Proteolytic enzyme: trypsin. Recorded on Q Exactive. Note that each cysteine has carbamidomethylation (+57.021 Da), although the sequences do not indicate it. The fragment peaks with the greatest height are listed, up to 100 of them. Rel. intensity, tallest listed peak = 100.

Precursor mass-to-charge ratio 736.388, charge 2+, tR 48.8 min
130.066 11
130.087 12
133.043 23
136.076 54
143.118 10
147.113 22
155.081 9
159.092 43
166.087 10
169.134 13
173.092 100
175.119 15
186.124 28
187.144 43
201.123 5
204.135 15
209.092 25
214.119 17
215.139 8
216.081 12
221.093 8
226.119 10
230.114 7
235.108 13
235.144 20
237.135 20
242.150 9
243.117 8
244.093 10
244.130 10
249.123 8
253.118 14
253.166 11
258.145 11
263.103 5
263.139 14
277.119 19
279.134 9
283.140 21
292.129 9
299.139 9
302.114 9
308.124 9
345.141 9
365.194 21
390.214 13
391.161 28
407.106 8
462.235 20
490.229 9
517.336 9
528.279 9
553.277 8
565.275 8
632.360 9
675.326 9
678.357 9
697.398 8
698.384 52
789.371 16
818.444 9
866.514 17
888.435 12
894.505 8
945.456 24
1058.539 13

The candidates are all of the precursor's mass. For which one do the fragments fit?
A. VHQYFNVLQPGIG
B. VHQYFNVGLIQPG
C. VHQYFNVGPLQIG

Option B, VHQYFNVGLIQPG. b and y ions that find a matching peak: 5 for A, 8 for B and 6 for C.

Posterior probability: 99%
Matched peaks:
173.092  y_2
237.135  b_2
365.194  b_3
675.326  b_5
789.371  b_6
888.435  b_7
945.456  b_8
1058.539  b_9
155.081  y_2-H2O
283.140  y_3-H2O
136.076  Imm-Y